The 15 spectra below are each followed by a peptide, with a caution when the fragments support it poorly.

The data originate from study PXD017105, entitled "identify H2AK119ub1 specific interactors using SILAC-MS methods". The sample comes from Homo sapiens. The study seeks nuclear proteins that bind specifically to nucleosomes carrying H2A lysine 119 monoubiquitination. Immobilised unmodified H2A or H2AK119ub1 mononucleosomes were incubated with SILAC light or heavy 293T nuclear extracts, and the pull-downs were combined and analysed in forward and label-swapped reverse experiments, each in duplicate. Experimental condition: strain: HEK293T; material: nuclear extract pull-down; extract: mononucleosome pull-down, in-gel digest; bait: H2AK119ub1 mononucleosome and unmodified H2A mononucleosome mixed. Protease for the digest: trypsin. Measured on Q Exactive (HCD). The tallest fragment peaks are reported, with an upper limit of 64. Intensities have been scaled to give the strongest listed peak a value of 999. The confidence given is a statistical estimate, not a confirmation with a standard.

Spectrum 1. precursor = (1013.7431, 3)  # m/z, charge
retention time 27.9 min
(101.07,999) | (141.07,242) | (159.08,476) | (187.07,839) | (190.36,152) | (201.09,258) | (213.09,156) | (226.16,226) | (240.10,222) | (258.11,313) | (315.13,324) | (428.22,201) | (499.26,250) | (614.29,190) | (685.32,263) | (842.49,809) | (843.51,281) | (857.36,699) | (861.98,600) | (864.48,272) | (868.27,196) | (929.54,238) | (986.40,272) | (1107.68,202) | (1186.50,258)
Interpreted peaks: 226.16 y2; 428.22 y4; 499.26 y5; 614.29 y6; 685.32 y7; 857.36 y9; 986.40 y10; 1186.50 y12; 187.07 b2; 315.13 b3; 159.08 a2; 201.09 internal AE; 240.10 internal EQ-H2O; 258.11 internal EQ; 101.07 immonium Q
Interpretation: GEQEGDEEEEGHIVDAEAEEGDADASDAK[Label:13C(6)15N(2)]
Reliability: good
Precursor mass error: -1.2 ppm
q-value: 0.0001
Residues the ladder does not order: G1-E2, E4-E17, A18-E19, G21-D22, S26-D27, A28-K29

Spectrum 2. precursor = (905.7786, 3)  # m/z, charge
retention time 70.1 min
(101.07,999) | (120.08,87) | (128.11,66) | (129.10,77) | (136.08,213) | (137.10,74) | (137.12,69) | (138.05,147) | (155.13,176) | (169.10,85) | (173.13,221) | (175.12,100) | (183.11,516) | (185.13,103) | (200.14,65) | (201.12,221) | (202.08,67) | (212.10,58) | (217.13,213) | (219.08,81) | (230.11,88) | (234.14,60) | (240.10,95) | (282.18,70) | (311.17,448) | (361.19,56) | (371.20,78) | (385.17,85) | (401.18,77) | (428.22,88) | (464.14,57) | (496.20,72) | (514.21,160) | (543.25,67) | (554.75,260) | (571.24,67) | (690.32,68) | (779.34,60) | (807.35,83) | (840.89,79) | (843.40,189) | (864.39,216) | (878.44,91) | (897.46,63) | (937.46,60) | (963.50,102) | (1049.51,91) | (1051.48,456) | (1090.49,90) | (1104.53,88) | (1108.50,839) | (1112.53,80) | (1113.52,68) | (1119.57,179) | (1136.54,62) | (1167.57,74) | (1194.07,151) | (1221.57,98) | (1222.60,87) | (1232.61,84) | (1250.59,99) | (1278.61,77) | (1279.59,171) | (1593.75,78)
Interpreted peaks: 234.14 y2; 428.22 y3; 543.25 y4; 690.32 y5; 864.39 y7; 1108.50 y9; 554.75 y9++; 1221.57 y10; 1278.61 y11; 937.46 y17++; 1194.07 y22++; 201.12 b2; 129.10 y1-H2O; 1090.49 y9-H2O; 1136.54 y21-H2O++; 183.11 b2-H2O; 311.17 b3-H2O; 173.13 a2; 282.18 internal PAL; 385.17 internal PTGE; 514.21 internal PTGEE; 101.07 immonium Q; 120.08 immonium F
Interpretation: VTQPTGEEPALSNLGLPFSSFDH[Carbamidomethyl]SK
Reliability: speculative
Competing matches: VTQPTGEEPALSNLGLPFSSFD[Carbamidomethyl]HSK (speculative)

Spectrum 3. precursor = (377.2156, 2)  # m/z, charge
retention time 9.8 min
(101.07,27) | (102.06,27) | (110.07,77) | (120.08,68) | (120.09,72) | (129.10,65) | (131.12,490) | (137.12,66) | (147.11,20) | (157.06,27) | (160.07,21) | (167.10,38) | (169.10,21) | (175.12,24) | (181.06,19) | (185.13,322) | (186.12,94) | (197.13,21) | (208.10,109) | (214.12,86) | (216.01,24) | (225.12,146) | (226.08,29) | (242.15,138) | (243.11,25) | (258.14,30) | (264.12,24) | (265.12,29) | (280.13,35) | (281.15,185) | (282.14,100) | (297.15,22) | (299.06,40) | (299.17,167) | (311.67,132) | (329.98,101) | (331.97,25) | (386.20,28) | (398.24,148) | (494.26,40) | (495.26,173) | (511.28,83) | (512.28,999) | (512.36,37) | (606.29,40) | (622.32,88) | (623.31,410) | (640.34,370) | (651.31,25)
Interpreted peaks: 185.13 y1; 299.17 y3; 242.15 b3; 512.28 b7; 225.12 y2-NH3; 282.14 y3-NH3; 495.26 y6-NH3; 494.26 b7-H2O; 214.12 internal AAA
Interpretation: GLAAAAGGR[Label:13C(6)15N(4)]
Reliability: good
Competing matches: LGAAAAGGR[Label:13C(6)15N(4)] (speculative)
Precursor mass error: -0.3 ppm
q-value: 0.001
Residues the ladder does not order: G1-A3

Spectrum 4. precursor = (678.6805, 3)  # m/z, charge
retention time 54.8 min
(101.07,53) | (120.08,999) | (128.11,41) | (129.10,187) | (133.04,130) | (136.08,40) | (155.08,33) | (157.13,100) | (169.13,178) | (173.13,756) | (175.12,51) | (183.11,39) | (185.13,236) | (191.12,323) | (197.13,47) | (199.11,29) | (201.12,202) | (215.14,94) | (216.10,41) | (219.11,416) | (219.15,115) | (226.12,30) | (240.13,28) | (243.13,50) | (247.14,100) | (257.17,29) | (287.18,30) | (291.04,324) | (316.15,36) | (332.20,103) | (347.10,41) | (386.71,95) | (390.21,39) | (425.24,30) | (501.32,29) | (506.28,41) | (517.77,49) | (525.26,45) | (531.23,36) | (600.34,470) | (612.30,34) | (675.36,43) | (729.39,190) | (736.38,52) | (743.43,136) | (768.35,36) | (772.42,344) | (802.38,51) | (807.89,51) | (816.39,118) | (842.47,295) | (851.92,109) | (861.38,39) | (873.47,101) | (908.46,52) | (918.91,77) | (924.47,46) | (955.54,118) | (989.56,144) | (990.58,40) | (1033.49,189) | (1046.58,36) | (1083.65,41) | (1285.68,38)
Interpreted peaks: 175.12 y1; 390.21 y3; 600.34 y5; 729.39 y6; 842.47 y7; 955.54 y8; 1083.65 y9; 736.38 y13++; 851.92 y15++; 908.46 y16++; 219.11 b2; 332.20 b3; 807.89 y14-NH3++; 191.12 a2; 157.13 internal AL-CO; 185.13 internal AL; 215.14 internal IE-CO; 216.10 internal QS; 243.13 internal IE; 347.10 internal AC[Carbamidomethyl]N[Deamidated]; 101.07 immonium Q; 120.08 immonium F; 133.04 immonium C(cam)
Interpretation: FALAC[Carbamidomethyl]N[Deamidated]ASDKIIEPIQSR
Reliability: good
Precursor mass error: -2.7 ppm
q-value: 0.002
Residues the ladder does not order: F1-A2, A4-C5, N6-D9, P14-I15, Q16-S17

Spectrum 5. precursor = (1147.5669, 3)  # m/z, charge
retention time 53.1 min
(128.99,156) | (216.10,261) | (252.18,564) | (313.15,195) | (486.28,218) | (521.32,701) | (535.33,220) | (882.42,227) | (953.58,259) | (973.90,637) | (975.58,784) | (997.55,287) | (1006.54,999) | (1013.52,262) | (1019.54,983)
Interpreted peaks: 252.18 y2; 521.32 y5; 1006.54 y10; 882.42 y17++; 216.10 b2; 313.15 internal PQS; 535.33 internal PPLLN
Interpretation: SQEELSPSPPLLNPSTPQSTESQPTTGEPATPK[Label:13C(6)15N(2)]
Reliability: tentative

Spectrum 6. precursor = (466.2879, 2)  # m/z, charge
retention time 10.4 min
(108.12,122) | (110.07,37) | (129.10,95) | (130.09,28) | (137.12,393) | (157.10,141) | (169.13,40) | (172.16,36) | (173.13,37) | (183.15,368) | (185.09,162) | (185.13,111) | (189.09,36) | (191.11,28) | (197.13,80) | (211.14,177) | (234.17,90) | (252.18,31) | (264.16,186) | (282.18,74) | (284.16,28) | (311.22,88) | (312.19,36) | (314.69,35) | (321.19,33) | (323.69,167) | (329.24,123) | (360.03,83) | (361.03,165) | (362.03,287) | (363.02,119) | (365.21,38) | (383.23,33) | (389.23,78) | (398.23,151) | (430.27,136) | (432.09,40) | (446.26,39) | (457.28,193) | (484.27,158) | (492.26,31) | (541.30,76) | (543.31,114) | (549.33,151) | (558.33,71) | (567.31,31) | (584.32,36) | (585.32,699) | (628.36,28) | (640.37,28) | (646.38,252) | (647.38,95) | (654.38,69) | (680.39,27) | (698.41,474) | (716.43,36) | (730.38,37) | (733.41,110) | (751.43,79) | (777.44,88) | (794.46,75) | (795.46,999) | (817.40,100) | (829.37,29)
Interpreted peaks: 185.13 y1; 282.18 y2; 383.23 y3; 484.27 y4; 585.32 y5; 698.41 y6; 795.46 y7; 398.23 y7++; 234.17 b2; 567.31 y5-H2O; 284.16 y5-H2O++; 680.39 y6-H2O; 389.23 y7-H2O++; 329.24 b3-H2O; 457.28 parent-H2O++; 183.15 internal PL-CO; 211.14 internal PL; 312.19 internal PLT
Interpretation: K[Label:13C(6)15N(2)]PLTTTPR[Label:13C(6)15N(4)]
Reliability: firm
Precursor mass error: -0.5 ppm
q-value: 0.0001
Residues the ladder does not order: none

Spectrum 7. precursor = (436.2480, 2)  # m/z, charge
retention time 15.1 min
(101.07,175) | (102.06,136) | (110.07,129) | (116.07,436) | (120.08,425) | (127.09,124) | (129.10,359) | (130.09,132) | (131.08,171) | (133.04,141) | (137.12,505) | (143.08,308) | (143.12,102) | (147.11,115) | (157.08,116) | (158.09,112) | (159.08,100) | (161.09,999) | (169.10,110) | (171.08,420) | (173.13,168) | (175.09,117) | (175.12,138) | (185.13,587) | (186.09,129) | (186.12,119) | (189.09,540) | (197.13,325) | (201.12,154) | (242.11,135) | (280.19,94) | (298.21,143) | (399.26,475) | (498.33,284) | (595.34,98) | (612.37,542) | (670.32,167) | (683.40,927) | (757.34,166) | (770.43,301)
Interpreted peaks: 185.13 y1; 298.21 y2; 399.26 y3; 498.33 y4; 612.37 y5; 683.40 y6; 770.43 y7; 189.09 b2; 595.34 y5-NH3; 171.08 b2-H2O; 242.11 b3-H2O; 161.09 a2; 131.08 internal SA-CO; 158.09 internal AN-CO; 159.08 internal SA; 173.13 internal VT-CO; 186.09 internal AN; 201.12 internal VT
Interpretation: TSANVTIR[Label:13C(6)15N(4)]
Reliability: firm
Precursor mass error: +1.8 ppm
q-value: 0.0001
Residues the ladder does not order: none

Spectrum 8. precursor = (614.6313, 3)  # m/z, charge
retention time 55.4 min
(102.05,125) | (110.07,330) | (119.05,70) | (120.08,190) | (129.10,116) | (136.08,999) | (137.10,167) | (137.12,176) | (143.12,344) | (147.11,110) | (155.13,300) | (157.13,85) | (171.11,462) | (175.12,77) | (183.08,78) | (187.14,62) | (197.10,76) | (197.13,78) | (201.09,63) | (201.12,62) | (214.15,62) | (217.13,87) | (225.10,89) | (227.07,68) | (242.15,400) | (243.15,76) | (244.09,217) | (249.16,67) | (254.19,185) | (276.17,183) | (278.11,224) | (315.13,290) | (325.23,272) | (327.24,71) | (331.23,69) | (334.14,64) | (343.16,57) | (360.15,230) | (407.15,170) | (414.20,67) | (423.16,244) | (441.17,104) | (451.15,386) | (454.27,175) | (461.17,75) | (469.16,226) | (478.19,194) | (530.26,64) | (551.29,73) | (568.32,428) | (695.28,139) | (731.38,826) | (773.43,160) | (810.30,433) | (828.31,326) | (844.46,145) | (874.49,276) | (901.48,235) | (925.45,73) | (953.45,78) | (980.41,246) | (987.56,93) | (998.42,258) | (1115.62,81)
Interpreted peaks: 155.13 y1; 254.19 y2; 325.23 y3; 454.27 y4; 568.32 y5; 731.38 y6; 844.46 y7; 901.48 y8; 469.16 b4; 828.31 b7; 998.42 b9; 137.12 y1-H2O; 551.29 y5-NH3; 227.07 b2-H2O; 451.15 b4-H2O; 695.28 b6-H2O; 810.30 b7-H2O; 980.41 b9-H2O; 102.05 a1; 441.17 a4; 143.12 internal LG-CO; 171.11 internal LG; 183.08 internal EA-H2O; 197.10 internal SH-CO; 201.09 internal EA; 225.10 internal SH; 244.09 internal NE; 278.11 internal YN; 315.13 internal NEA; 360.15 internal PFD; 407.15 internal YNE; 414.20 internal NEAV; 478.19 internal YNEA; 530.26 internal PFDLG; 110.07 immonium H; 120.08 immonium F; 136.08 immonium Y
Interpretation: EDSHPFDLGLYNEAVK[Label:13C(6)15N(2)]
Reliability: firm
Precursor mass error: -0.1 ppm
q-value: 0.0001
Residues the ladder does not order: E1-H4, P5-D7

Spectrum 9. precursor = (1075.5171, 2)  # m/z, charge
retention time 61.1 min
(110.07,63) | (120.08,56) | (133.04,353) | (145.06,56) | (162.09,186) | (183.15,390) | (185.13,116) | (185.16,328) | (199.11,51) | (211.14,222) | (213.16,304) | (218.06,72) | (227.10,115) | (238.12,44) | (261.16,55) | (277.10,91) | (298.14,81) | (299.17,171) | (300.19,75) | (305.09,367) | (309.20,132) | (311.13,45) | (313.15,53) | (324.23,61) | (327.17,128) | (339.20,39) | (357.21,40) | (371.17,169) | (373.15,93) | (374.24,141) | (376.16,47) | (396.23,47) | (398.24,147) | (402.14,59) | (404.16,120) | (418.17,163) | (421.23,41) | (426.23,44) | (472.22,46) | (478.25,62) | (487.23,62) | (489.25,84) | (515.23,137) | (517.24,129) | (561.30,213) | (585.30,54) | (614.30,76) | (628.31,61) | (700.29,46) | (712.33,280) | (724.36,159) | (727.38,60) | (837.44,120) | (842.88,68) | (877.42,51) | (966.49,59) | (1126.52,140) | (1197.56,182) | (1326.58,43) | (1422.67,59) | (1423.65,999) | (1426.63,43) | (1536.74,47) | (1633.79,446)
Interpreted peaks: 185.13 y1; 299.17 y2; 398.24 y3; 561.30 y4; 724.36 y5; 837.44 y6; 966.49 y7; 1126.52 y8; 1197.56 y9; 1423.65 y11; 712.33 y11++; 1536.74 y12; 1633.79 y13; 213.16 b2; 300.19 b3; 357.21 b4; 517.24 b5; 614.30 b6; 727.38 b7; 339.20 b4-H2O; 185.16 a2; 489.25 a5; 145.06 internal SG; 183.15 internal PL-CO; 199.11 internal PE-CO; 211.14 internal PL; 218.06 internal GC[Carbamidomethyl]; 227.10 internal PE; 298.14 internal PEA; 305.09 internal SGC[Carbamidomethyl]; 371.17 internal C[Carbamidomethyl]PL; 402.14 internal SGC[Carbamidomethyl]P; 404.16 internal VSGC[Carbamidomethyl]; 133.04 immonium C(cam)
Interpretation: IVSGC[Carbamidomethyl]PLPEAC[Carbamidomethyl]ELYYVNR[Label:13C(6)15N(4)]
Reliability: firm
Precursor mass error: -0.7 ppm
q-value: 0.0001
Residues the ladder does not order: I1-V2, P8-E9

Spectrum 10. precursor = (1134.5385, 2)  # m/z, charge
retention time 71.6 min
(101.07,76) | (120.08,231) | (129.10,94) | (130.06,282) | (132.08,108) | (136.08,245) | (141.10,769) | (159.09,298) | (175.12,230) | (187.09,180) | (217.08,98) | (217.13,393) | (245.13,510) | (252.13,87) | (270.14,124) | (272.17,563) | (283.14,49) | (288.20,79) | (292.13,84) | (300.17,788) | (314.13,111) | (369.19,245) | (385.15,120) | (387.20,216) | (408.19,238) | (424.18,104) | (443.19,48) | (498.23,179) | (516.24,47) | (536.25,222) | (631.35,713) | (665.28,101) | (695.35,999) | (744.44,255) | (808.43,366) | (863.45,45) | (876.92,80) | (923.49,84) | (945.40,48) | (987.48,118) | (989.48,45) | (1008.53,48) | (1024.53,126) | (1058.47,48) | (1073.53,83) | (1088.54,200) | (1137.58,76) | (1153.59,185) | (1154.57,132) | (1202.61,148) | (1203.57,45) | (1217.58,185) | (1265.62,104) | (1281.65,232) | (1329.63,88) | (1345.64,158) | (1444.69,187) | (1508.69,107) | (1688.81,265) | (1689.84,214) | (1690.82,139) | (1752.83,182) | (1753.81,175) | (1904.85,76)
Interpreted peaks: nothing assigned
Interpretation: no confident match

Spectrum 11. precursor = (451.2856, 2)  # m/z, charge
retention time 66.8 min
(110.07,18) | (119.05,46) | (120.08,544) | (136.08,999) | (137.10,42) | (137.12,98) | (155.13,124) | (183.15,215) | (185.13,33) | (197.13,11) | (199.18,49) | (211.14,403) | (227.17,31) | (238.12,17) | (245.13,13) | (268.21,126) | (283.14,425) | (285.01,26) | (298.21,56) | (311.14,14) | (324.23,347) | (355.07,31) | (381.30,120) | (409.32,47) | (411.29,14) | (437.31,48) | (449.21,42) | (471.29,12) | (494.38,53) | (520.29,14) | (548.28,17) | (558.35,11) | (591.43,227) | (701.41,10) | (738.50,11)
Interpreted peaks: 155.13 y1; 268.21 y2; 381.30 y3; 494.38 y4; 591.43 y5; 738.50 y6; 311.14 b2; 137.12 y1-H2O; 283.14 a2; 183.15 internal PL-CO; 199.18 internal LL-CO; 211.14 internal PL; 227.17 internal LL; 245.13 internal FP; 324.23 internal PLL; 437.31 internal PLLL; 471.29 internal FPLL; 120.08 immonium F; 136.08 immonium Y
Interpretation: YFPLLLK[Label:13C(6)15N(2)]
Reliability: firm
Precursor mass error: +0.2 ppm
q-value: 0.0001
Residues the ladder does not order: none

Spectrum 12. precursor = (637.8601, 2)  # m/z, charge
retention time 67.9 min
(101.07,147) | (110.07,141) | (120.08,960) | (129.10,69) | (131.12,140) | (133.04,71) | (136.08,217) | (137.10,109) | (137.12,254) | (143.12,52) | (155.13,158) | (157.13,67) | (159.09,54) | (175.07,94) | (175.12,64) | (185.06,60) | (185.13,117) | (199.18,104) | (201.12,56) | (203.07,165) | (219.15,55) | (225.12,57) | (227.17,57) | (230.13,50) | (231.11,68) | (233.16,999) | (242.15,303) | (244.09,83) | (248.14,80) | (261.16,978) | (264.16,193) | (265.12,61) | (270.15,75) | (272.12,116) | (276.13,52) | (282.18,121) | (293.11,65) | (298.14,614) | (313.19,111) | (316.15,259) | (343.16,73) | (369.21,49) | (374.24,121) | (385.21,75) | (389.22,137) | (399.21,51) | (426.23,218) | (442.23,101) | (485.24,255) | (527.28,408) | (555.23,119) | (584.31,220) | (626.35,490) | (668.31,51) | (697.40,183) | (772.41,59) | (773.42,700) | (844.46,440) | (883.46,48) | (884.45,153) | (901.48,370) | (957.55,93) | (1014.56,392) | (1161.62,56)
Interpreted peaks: 185.13 y1; 282.18 y2; 369.21 y3; 426.23 y4; 527.28 y5; 626.35 y6; 773.42 y7; 901.48 y8; 1014.56 y9; 1161.62 y10; 261.16 b2; 374.24 b3; 883.46 y8-H2O; 884.45 y8-NH3; 442.23 y8-H2O++; 233.16 a2; 201.12 internal VT; 242.15 internal LQ; 248.14 internal QF-CO; 276.13 internal QF; 343.16 internal TGSP; 389.22 internal FLQ; 101.07 immonium Q; 120.08 immonium F
Interpretation: LFLQFVTGSPR[Label:13C(6)15N(4)]
Reliability: firm
Precursor mass error: -0.1 ppm
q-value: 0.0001
Residues the ladder does not order: none

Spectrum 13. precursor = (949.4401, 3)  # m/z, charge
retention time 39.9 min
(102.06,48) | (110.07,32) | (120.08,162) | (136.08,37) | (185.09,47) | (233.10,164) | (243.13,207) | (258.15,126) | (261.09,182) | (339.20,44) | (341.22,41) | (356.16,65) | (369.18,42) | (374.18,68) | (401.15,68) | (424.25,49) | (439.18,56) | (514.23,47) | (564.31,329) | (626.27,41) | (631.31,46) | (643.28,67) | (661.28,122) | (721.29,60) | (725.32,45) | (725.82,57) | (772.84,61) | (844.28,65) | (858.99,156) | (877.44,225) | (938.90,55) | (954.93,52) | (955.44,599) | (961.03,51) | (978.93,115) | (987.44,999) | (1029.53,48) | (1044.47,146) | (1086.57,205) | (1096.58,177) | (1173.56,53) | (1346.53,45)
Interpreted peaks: 339.20 y3; 564.31 y5; 1029.53 y10; 1173.56 y12; 938.90 y18++; 987.44 y19++; 261.09 b2; 374.18 b3; 661.28 b6; 955.44 y19-CH4SO++; 978.93 y19-NH3++; 356.16 b3-H2O; 643.28 b6-H2O; 102.06 a1; 233.10 a2; 185.09 internal PS; 243.13 internal LE; 258.15 internal SAV; 439.18 internal PPED; 110.07 immonium H
Interpretation: EMLESAVLPPEDM[Oxidation]SQSGPSGSHPQGPR[Label:13C(6)15N(4)]
Reliability: good
Precursor mass error: +3.5 ppm
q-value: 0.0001
Residues the ladder does not order: E1-M2, E4-A6, V7-L8, P10-Q15, S16-G17, P18-H22, P23-Q24, G25-R27

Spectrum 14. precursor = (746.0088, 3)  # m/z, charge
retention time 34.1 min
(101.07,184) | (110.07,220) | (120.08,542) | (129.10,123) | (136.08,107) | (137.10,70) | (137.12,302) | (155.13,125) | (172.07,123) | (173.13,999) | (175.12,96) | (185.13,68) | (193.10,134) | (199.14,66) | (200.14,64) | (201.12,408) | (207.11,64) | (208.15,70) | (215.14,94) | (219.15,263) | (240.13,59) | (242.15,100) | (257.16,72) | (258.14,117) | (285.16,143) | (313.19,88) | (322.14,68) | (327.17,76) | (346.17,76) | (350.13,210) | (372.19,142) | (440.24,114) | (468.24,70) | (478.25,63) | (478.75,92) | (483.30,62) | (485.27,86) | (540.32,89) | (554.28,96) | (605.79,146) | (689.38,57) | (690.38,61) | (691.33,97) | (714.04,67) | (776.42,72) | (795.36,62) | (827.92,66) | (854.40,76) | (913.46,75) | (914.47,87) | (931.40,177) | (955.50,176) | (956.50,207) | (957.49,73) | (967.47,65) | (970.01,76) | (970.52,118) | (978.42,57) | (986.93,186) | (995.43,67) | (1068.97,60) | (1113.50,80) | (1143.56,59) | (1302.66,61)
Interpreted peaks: 175.12 y1; 440.24 y3; 554.28 y4; 691.33 y5; 346.17 y5++; 854.40 y6; 967.47 y7; 931.40 y15++; 995.43 y16++; 1068.97 y17++; 986.93 y16-NH3++; 219.15 a2; 101.07 immonium Q; 110.07 immonium H; 120.08 immonium F; 136.08 immonium Y
Interpretation: VFQGTDEQLNDLYHNHQR plus a sodium ion in place of a proton (+21.982 Da), site not determined
Reliability: good

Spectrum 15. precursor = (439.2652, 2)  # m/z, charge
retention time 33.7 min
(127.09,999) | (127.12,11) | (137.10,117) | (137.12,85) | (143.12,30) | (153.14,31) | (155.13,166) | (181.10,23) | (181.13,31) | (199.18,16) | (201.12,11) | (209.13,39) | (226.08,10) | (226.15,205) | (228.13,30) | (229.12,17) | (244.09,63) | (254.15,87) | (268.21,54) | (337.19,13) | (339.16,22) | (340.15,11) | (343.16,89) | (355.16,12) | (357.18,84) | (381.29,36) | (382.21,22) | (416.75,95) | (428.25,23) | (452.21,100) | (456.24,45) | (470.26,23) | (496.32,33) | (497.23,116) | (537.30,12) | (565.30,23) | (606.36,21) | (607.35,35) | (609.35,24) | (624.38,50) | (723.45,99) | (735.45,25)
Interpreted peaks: 155.13 y1; 268.21 y2; 381.29 y3; 496.32 y4; 624.38 y5; 254.15 b2; 382.21 b3; 497.23 b4; 137.12 y1-H2O; 606.36 y5-H2O; 607.35 y5-NH3; 226.15 a2; 357.18 internal QDL; 470.26 internal QDLL
Interpretation: SR[Label:13C(6)15N(4)]QDLLK[Label:13C(6)15N(2)]
Reliability: firm
Precursor mass error: +1.2 ppm
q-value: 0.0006
Residues the ladder does not order: S1-R2